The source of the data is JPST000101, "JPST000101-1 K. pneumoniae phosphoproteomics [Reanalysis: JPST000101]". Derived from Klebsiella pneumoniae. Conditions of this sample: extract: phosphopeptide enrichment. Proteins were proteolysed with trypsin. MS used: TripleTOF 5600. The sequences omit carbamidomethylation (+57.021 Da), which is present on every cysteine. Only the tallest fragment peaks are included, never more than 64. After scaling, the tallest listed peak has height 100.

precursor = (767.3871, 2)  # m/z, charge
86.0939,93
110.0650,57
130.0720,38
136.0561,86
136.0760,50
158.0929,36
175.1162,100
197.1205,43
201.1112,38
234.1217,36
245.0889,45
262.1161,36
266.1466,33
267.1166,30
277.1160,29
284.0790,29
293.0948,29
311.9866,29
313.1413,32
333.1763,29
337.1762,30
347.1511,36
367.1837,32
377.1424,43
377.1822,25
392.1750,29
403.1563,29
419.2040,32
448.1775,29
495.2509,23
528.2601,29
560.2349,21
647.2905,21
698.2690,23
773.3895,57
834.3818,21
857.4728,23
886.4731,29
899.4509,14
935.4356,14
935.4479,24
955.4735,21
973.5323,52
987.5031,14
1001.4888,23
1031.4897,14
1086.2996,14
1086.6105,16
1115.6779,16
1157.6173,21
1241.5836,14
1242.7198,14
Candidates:
- NFDALSLPGLSEDR 90%
Formula: C66H104N18O24
Precursor error: +8.2 ppm
Share of listed intensity explained: 32%
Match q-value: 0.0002
Precursor neutral mass: 1532.760 Da
Order taken from the database: N1-F2, L5-S6, P8-D13
Peak labels: {"175.12": "y1", "773.39": "y7", "886.47": "y8", "1157.62": "y11", "262.12": "b2", "377.14": "b3", "448.18": "b4", "158.09": "y1-NH3", "955.47": "y9-H2O", "245.09": "b2-NH3", "234.12": "a2", "86.09": "imm(L/I)"}